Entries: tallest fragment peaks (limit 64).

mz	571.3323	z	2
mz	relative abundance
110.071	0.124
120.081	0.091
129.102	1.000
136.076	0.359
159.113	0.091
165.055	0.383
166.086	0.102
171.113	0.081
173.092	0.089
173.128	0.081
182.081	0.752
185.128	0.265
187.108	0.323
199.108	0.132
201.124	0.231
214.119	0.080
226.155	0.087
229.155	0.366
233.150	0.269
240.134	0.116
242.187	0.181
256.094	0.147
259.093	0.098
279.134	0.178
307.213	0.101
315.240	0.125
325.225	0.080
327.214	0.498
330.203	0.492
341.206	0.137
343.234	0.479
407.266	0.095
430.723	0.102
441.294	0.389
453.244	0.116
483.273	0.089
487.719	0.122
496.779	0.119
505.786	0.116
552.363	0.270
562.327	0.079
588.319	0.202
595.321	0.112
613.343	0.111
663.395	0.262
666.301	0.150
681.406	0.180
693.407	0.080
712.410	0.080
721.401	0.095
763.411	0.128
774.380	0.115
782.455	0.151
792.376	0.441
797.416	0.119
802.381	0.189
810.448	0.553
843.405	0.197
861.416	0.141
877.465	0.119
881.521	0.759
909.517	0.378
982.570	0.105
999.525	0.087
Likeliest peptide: RVAPKEEVTL [0.99]
Modifications: none
Molecular formula: C50H88N14O16
Monoisotopic mass: 1140.6503 Da
Precursor mass error: -0.2 ppm
From protein: Translocon-associated protein subunit alpha (trap-1, Q95XT5)
Taxon: Caenorhabditis elegans
Neutral mass: 1140.650 Da
Cleavage: one end was not made by the enzyme
Order taken from the database: R1-A3, P4-K5
Peak annotations:
y2: 233.150
b3: 327.214
b6^2: 341.206
b9-H2O^2: 496.779
b9^2: 505.786
b5: 552.363
prec-H2O^2: 562.327
b6-H2O: 663.395
b6: 681.406
a7: 782.455
b7: 810.448
a8: 881.521
b8: 909.517

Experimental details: Derived from Caenorhabditis elegans. Conditions of this sample: strain: syp-4::ha(ie29); gfp::cosa-1(meIs8); genotype: HA-tagged SYP-4, GFP-tagged COSA-1; material: meiotic nuclei from germline; time: young adult (48 hours after L1); medium: peptone-enriched nematode growth medium with E. coli OP50; treatment: bait: anti-HA antibody (SYP-4::HA); extract: anti-HA immunoprecipitation, in-gel digestion. Protease: chymotrypsin.